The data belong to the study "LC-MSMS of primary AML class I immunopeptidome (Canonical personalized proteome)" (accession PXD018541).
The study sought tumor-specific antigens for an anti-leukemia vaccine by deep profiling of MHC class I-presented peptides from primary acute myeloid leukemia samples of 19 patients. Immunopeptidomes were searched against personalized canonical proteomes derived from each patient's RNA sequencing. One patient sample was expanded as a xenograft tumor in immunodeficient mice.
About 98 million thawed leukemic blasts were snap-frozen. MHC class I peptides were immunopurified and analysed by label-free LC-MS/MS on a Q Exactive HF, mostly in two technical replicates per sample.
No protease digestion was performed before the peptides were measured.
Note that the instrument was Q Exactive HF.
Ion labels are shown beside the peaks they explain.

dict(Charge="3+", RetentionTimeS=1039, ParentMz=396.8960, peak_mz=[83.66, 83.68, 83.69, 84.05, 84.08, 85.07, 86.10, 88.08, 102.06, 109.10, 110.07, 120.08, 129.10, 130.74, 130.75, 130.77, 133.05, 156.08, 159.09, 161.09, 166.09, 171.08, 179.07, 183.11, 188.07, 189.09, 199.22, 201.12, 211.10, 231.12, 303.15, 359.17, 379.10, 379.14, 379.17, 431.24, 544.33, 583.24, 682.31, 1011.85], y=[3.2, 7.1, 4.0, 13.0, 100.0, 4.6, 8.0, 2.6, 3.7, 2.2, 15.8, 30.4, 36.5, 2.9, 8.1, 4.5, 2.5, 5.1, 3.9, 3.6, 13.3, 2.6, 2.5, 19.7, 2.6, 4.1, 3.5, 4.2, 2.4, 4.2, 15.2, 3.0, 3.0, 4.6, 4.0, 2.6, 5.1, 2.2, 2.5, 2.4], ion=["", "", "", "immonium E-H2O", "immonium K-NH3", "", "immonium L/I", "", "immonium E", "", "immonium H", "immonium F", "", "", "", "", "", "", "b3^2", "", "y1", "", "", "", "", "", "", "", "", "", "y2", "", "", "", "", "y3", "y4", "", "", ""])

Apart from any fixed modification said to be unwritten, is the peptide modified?
No, nothing to report.

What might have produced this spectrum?
  KTSEAKIKHF (confidence 0.99)